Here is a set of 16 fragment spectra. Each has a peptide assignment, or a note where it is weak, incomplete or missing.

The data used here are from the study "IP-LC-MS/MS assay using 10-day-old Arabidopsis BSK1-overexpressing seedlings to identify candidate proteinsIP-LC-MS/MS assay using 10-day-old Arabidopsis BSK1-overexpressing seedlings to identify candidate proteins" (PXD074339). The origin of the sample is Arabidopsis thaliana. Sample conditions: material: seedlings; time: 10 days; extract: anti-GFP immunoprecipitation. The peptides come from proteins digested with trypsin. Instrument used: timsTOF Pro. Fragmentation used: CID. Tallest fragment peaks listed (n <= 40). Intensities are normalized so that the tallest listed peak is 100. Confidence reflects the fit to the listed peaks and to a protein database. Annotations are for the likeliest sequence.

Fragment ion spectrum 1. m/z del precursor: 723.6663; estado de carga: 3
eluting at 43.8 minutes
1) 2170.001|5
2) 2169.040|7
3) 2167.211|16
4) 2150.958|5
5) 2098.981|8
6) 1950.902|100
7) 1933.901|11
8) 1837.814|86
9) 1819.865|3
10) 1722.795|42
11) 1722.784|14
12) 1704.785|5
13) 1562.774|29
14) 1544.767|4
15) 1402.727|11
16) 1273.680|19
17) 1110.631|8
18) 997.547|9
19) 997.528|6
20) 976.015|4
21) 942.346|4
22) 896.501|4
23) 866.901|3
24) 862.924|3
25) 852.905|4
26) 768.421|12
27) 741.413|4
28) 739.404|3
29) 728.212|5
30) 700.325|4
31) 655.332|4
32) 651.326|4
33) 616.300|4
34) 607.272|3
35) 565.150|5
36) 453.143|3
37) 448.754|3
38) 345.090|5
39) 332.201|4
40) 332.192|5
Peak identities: 655.33 [y5]; 768.42 [y6 +L]; 997.53 [y8 +TQ]; 1273.68 [y10 +YI]; 1402.73 [y11 +E]; 1722.78 [y13 +C(+57.02)C(+57.02)]; 1837.81 [y14 +D]; 1950.90 [y15 +L]; 332.20 [b3 +AFL]; 1704.79 [y13-H2O]
Rank 1: AFLDC(+57.02)C(+57.02)EYITQLRQQHS (almost certain)
Precursor error: -0.4 ppm

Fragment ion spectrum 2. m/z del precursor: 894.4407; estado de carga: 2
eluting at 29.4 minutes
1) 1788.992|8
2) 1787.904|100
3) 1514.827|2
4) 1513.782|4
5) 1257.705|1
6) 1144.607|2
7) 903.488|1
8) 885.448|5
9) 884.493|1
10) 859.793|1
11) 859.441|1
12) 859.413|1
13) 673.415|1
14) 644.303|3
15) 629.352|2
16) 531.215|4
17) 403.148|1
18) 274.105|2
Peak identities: 673.42 [y5]; 1144.61 [y10]; 1257.71 [y11 +L]; 629.35 [y11^2+]; 274.11 [b2 +(+57.02)-SE]; 403.15 [b3 +E]; 531.22 [b4 +Q]; 644.30 [b5 +L]; 885.45 [precursor-H2O^2+]; 1787.90 [precursor]
Rank 1: (+57.02)-SEEQLLEGGDRELQK (less likely)

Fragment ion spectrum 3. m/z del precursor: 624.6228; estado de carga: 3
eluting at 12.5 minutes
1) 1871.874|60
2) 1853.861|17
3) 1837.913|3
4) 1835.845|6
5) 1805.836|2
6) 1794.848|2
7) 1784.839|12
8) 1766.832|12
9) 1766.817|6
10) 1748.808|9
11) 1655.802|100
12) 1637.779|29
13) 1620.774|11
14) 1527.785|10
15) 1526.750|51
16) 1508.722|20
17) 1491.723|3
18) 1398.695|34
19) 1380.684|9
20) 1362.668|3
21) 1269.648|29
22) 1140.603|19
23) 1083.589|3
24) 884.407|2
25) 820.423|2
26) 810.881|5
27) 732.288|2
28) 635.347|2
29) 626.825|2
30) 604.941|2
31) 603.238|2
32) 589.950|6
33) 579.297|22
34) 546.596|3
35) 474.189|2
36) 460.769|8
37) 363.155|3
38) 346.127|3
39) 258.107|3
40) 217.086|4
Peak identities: 579.30 [y5]; 1083.59 [y8 +YRK(+57.02)]; 1140.60 [y9 +G]; 1269.65 [y10 +E]; 1398.70 [y11 +E]; 1526.75 [y12 +Q]; 1655.80 [y13 +E]; 1784.84 [y14 +E]; 217.09 [b2 +SE]; 346.13 [b3 +E]; 474.19 [b4 +Q]; 603.24 [b5 +E]; 1380.68 [y11-H2O]; 1637.78 [y13-H2O]; 1766.82 [y14-H2O]; 884.41 [y14-NH3^2+]; 1871.87 [precursor]
Rank 1: SEEQEEGYRK(+57.02)PSYGR (more likely than not)

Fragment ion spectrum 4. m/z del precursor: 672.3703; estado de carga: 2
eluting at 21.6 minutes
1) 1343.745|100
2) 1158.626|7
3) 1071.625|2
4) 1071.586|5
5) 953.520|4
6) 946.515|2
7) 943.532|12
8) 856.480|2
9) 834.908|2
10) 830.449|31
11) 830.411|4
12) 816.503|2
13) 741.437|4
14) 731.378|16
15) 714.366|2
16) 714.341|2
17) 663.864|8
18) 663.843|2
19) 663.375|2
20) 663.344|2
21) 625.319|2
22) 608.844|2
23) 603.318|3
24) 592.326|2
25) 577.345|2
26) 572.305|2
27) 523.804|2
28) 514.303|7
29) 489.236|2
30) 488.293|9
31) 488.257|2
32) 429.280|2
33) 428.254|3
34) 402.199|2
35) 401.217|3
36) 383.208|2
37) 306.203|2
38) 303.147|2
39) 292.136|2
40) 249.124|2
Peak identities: 488.29 [y4]; 603.32 [y5 +D]; 731.38 [y6 +Q]; 830.45 [y7 +V]; 943.53 [y8 +I]; 1071.59 [y9 +Q]; 1158.63 [y10 +S]; 401.22 [b4]; 514.30 [b5 +I]; 741.44 [b7 +VQ]; 714.34 [y6-NH3]; 383.21 [b4-H2O]; 663.38 [precursor-H2O^2+]; 663.86 [precursor-NH3^2+]; 1343.75 [precursor]; 428.25 [int SQIV]
Rank 1: GKSQIVQDELAR (almost certain)
Precursor error: +4.1 ppm

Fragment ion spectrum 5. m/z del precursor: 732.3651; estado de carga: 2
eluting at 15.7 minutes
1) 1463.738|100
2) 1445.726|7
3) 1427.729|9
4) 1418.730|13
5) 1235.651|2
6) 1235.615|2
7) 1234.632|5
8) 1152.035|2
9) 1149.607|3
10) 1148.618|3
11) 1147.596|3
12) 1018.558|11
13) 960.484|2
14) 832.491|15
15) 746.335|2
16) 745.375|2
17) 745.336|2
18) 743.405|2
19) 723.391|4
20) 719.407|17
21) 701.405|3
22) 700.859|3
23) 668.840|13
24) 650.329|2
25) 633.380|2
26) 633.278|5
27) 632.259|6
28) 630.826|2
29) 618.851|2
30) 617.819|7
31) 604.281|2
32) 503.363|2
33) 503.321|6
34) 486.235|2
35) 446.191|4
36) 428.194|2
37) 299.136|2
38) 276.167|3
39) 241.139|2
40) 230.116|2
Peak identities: 503.32 [y4]; 719.41 [y6 +SE]; 832.49 [y7 +I]; 1018.56 [y9 +GE]; 1147.60 [y10 +E]; 1234.63 [y11 +S]; 617.82 [y11^2+]; 230.12 [b2 +(+57.02)-AT]; 446.19 [b4 +SE]; 632.26 [b6 +GE]; 745.34 [b7 +I]; 299.14 [b3-H2O]; 1463.74 [precursor]
Rank 1: (+57.02)-ATSEGEISEKVEK (more likely than not)

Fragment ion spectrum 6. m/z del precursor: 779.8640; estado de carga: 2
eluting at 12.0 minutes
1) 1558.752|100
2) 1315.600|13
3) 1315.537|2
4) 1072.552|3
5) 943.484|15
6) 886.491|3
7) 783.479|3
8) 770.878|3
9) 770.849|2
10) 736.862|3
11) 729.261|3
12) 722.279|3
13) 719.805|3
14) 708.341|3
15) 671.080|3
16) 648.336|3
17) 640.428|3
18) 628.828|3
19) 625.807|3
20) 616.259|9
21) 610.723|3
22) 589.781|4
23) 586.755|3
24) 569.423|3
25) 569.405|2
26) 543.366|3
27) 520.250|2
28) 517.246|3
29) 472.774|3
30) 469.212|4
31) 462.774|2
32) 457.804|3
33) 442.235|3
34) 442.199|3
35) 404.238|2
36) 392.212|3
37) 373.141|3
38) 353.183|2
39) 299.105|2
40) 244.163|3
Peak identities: 244.16 [y2 +PK]; 943.48 [y8]; 1315.60 [y12]; 616.26 [b7]; 469.21 [b6-H2O]; 770.85 [precursor-H2O^2+]
Rank 1: SGVDGAEPESKEEPK (about even)

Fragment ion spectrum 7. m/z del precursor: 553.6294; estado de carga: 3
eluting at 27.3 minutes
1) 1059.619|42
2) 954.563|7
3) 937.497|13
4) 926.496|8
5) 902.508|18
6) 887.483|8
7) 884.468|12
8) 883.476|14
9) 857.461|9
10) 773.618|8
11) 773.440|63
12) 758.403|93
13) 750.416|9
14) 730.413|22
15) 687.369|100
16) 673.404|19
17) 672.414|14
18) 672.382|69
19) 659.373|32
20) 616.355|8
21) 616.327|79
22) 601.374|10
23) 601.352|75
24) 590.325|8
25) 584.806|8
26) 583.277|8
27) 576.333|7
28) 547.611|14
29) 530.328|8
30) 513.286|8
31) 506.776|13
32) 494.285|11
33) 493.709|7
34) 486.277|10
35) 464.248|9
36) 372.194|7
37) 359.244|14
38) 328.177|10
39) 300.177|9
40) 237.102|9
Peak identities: 359.24 [y3 +AIR]; 601.35 [y6 +AGN]; 672.38 [y7 +A]; 773.44 [y8 +T]; 372.19 [b3 +(+57.02)-RGT]; 616.33 [b5 +PF]; 687.37 [b6 +A]; 758.40 [b7 +A]; 513.29 [y5-NH3]; 328.18 [y7-NH3^2+]; 883.48 [y9-H2O]; 884.47 [y9-NH3]; 584.81 [b12-H2O^2+]; 659.37 [a6]
Rank 1: (+57.02)-RGTPFAAQTAAGNAIR (more likely than not)

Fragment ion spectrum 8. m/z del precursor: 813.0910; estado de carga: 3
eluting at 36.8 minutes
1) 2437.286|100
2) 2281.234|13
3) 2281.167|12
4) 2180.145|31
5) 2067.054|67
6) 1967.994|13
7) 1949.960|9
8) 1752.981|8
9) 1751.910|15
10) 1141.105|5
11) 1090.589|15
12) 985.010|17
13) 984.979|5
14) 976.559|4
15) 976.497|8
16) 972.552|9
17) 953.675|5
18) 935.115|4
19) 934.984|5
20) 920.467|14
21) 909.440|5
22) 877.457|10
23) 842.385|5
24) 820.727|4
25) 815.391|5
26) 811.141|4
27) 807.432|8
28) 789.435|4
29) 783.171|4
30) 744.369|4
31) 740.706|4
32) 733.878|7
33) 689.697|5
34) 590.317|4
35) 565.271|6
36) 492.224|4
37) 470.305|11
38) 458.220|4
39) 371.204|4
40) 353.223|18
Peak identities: 920.47 [y17^2+]; 1967.99 [y18 +Q]; 2067.05 [y19 +V]; 2180.15 [y20 +I]; 1141.11 [y21^2+ +T]; 470.31 [b4]; 972.55 [b9]; 1949.96 [y18-H2O]; 353.22 [b3-H2O]; 807.43 [precursor-NH3^3+]; 2437.29 [precursor]
Rank 1: (+57.02)-VTIVQSSTVYNDTPATIDKAEK (less likely); alternatively (+57.02)-VTIVQSSTVYNDTPATLDKAEK (less likely)

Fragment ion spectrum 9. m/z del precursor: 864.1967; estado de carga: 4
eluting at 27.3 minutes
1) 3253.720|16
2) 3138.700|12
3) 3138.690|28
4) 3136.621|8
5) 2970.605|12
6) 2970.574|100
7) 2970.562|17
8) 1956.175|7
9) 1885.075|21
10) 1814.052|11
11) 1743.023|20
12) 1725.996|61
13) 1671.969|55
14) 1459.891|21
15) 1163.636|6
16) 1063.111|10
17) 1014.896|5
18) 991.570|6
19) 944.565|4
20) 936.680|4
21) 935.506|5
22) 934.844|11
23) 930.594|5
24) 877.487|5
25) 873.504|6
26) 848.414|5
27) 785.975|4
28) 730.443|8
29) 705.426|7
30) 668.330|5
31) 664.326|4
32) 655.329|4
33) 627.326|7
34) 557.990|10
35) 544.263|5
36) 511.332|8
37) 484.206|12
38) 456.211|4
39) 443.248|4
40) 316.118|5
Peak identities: 511.33 [y5]; 705.43 [y7 +PP]; 930.59 [y9 +PK]; 1459.89 [y15]; 730.44 [y15^2+]; 1671.97 [y17 +PD]; 557.99 [y17^3+]; 1743.02 [y18 +A]; 1814.05 [y19 +A]; 1885.08 [y20 +A]; 1163.64 [y25^2+]; 934.84 [y30^3+]; 2970.56 [y32 +PA]; 3138.69 [y34 +PA]; 3253.72 [y35 +D]; 316.12 [b3 +AED]; 484.21 [b5 +PA]; 1726.00 [y18-NH3]; 3136.62 [b34-NH3]
Rank 1: AEDPAPASSSSKDSPAAAAAPDGATATKPKPPPIGPK (highly likely)
Precursor error: +4.4 ppm

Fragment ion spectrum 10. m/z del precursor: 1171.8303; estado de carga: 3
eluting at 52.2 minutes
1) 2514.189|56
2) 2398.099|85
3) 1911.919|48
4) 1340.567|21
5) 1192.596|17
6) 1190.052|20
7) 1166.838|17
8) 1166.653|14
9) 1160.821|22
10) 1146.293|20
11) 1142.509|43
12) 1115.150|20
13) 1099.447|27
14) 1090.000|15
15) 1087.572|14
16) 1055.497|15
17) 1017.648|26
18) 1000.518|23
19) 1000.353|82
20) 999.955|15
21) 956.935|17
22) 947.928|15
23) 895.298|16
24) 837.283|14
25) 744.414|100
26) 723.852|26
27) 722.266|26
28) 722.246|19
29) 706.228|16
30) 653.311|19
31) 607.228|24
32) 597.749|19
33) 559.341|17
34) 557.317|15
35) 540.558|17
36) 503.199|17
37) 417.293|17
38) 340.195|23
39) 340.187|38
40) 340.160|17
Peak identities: 607.23 [y5]; 722.25 [y6 +D]; 837.28 [y7 +D]; 1000.35 [y8 +Y]; 744.41 [b7]; 2514.19 [b23]; 2398.10 [b22-NH3]
Rank 1: LFALNGQPNEEDEDPLESESSIVYDDEEENS (about even)

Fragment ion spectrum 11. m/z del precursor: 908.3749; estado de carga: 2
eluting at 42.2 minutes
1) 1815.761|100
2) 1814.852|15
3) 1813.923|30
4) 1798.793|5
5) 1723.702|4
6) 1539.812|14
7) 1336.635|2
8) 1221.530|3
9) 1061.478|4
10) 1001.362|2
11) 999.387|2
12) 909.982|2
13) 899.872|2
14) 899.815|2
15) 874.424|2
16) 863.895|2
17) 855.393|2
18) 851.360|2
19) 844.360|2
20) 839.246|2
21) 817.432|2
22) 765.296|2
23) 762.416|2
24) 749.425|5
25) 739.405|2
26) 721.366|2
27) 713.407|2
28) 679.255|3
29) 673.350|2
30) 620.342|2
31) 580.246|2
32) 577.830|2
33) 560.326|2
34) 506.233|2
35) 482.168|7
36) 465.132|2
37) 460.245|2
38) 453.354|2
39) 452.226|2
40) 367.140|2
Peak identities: 452.23 [y3 +YNR]; 1061.48 [y8]; 851.36 [y13^2+]; 367.14 [b3 +(+57.02)-GHD]; 482.17 [b4 +D]; 899.87 [precursor-NH3^2+]; 1815.76 [precursor]
Rank 1: (+57.02)-GHDDLC(+57.02)EDFFAYNR (less likely)

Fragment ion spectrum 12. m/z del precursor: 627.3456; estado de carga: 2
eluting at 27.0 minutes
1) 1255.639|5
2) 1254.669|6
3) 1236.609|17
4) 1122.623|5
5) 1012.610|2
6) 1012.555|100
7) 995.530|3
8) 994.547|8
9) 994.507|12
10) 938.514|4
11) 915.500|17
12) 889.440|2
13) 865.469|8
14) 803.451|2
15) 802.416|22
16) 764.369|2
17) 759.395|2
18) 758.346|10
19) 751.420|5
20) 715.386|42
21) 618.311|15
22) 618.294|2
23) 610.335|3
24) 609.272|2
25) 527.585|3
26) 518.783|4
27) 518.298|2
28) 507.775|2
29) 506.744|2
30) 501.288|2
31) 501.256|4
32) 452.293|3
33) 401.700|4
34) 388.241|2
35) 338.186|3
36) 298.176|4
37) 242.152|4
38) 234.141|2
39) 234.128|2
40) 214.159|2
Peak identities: 388.24 [y4]; 715.39 [y7 +PTE]; 802.42 [y8 +S]; 915.50 [y9 +L]; 1012.56 [y10 +P]; 242.15 [b2 +IQ]; 452.29 [b4 +PL]; 994.55 [y10-H2O]; 995.53 [y10-NH3]; 1122.62 [y11-H2O]; 214.16 [a2]
Rank 1: IQPLSPTEAAAR (highly likely)
Precursor error: -0.7 ppm

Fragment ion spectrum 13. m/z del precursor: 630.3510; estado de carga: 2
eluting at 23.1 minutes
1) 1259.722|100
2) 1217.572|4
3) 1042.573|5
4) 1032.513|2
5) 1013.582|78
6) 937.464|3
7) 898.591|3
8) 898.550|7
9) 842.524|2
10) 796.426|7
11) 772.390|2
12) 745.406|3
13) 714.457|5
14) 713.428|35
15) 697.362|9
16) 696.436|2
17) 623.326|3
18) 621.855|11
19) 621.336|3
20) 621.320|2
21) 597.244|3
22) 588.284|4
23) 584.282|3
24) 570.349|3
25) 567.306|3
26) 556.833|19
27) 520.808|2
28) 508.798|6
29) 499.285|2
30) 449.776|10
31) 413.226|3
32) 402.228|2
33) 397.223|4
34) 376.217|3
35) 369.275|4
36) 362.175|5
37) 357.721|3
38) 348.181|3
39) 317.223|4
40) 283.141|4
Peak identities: 317.22 [y3 +VAK]; 713.43 [y7]; 898.55 [y9 +GK]; 449.78 [y9^2+]; 1013.58 [y10 +N(+0.98)]; 556.83 [y11^2+ +V]; 362.18 [b3 +FVN(+0.98)]; 1042.57 [b10]; 621.86 [precursor-NH3^2+]; 1259.72 [precursor]
Rank 1: FVN(+0.98)GKPEGIVAK (more likely than not)

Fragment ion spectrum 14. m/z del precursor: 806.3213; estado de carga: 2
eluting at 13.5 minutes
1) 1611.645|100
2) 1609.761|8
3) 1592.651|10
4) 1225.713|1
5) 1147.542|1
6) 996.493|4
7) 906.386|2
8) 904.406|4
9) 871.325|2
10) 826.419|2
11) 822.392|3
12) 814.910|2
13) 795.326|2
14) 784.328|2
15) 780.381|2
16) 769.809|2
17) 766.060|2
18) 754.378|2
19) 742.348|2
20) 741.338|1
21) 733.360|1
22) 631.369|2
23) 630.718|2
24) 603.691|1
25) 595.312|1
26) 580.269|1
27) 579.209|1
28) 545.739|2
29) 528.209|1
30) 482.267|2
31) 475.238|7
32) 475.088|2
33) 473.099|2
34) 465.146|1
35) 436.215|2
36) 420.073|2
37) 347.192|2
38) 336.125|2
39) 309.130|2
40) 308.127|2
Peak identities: 475.24 [y5]; 741.34 [y7 +EH]; 904.41 [y8 +Y]; 545.74 [y10^2+ +GE]; 336.13 [b2 +(+57.02)-DY]; 579.21 [b5 +EGG]; 871.33 [b7 +EY]; 308.13 [a2]; 1611.65 [precursor]
Rank 1: (+57.02)-DYEGGEYEHEGGGR (less likely); alternatively D(+57.02)YEGGEYEHEGGGR (less likely)

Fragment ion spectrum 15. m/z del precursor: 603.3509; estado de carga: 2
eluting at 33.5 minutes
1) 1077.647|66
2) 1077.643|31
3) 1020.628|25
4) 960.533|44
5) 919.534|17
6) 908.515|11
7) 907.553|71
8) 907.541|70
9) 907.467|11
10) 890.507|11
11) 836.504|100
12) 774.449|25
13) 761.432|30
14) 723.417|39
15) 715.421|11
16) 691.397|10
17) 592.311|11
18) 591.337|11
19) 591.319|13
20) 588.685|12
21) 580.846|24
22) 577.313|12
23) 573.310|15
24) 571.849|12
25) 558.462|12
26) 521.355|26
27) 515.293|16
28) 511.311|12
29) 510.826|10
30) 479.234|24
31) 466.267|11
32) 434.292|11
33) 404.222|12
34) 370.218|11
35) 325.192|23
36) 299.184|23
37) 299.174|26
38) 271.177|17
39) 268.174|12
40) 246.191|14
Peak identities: 521.36 [y4]; 723.42 [y6 +SD]; 836.50 [y7 +L]; 907.54 [y8 +A]; 1020.63 [y9 +I]; 1077.64 [y10 +G]; 299.17 [b3 +(+57.02)-AGI]; 370.22 [b4 +A]; 960.53 [b9]; 890.51 [y8-NH3]
Rank 1: (+57.02)-AGIALSDKFVK (more likely than not)

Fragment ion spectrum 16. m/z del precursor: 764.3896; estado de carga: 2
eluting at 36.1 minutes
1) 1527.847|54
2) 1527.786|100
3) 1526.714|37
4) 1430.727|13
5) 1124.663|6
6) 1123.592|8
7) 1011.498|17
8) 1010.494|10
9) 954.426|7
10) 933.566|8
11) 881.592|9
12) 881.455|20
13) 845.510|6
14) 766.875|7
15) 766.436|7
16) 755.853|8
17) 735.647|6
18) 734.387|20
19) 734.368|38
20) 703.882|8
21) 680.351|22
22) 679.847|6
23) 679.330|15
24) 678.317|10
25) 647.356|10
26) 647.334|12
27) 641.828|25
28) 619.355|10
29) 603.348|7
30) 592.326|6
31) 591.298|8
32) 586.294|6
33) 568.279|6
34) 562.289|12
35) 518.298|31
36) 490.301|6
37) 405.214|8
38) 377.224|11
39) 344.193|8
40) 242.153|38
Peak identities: 734.37 [y6]; 562.29 [y9^2+ +LEF]; 679.33 [y11^2+ +AY]; 242.15 [b3 +GIA]; 405.21 [b4 +Y]; 518.30 [b5 +L]; 647.33 [b6 +E]; 881.46 [b8 +FS]; 1010.49 [b9 +E]; 490.30 [a5]
Rank 1: GIAYLEFSEGK(+57.02)EK (about even); alternatively GIAYLEFSE(+57.02)GKEK (less likely); alternatively GIAYLEFSEGKE(+57.02)K (less likely)